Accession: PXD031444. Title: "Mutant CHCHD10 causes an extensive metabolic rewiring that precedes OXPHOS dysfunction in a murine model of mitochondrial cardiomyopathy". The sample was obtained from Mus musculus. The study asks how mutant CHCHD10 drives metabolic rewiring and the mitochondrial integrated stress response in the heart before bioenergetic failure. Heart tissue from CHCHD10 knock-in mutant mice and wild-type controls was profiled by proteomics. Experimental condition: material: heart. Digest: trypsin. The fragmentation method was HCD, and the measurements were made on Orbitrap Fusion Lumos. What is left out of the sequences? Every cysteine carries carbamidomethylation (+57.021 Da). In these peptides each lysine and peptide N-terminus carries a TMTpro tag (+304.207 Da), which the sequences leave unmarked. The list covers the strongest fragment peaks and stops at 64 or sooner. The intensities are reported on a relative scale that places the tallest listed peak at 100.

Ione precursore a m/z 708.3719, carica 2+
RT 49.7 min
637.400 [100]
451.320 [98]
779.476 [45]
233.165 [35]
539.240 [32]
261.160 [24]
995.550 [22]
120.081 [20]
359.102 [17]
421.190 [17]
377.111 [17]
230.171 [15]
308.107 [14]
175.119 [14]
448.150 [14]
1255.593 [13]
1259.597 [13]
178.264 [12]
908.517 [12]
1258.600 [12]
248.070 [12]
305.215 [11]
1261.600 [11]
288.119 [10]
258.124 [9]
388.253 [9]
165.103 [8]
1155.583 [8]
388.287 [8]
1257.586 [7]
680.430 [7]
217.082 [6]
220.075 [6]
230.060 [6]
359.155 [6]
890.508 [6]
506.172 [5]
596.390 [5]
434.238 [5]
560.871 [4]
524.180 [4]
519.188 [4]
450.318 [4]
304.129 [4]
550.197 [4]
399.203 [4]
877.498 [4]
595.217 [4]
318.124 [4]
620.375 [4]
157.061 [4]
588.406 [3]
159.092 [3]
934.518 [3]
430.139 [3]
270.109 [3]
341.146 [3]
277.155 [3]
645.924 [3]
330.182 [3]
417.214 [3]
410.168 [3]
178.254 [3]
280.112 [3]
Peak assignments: 120.081: imm. F; 175.119: y1; 305.215: intact tag; 318.124: y2-17; 539.240: y4; 588.406: b3; 877.498: b6; 934.518: b7
Call: GLISSDGFCR (probable, 90%)
Modifications: only the fixed ones
Theoretical neutral mass: 1414.7199 Da
Precursor mass error: +6.6 ppm
Backbone bonds with an ion: 4 of 9
Organism: Mus musculus
Measured neutral mass: 1414.729 Da
Order not shown by the fragments: G1-I3, S4-D6, F8-C9